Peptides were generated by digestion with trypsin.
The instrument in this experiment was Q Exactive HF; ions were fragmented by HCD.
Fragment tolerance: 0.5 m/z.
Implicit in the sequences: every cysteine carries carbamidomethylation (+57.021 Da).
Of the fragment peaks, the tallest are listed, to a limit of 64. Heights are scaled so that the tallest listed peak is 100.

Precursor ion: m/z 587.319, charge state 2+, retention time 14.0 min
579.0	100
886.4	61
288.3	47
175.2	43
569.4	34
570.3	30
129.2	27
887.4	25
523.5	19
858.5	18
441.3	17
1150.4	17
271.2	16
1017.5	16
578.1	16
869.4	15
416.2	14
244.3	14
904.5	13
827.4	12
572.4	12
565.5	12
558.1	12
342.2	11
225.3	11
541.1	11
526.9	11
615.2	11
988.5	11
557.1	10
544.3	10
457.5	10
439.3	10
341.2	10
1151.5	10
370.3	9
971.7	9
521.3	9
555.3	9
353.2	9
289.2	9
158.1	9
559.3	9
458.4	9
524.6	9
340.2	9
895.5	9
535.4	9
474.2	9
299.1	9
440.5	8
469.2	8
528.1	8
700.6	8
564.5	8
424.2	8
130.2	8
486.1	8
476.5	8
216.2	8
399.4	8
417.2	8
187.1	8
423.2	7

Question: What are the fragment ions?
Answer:
175.2,y1 +R
288.3,y2 +I
474.2,y4 +GE
904.5,y8
1017.5,y9 +L
572.4,b5
886.4,b8 +QGE
158.1,y1-NH3
271.2,y2-NH3
399.4,y3-H2O
555.3,b5-NH3
869.4,b8-NH3
129.2,a1
858.5,a8
887.4,b8 isotope

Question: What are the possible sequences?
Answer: RLNSTQGEIR
Confidence: 99%

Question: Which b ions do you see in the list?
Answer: b5 and b8.

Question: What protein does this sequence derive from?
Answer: Arginine-glutamic acid dipeptide repeats protein (RERE, Q9P2R6), residues 278 to 287.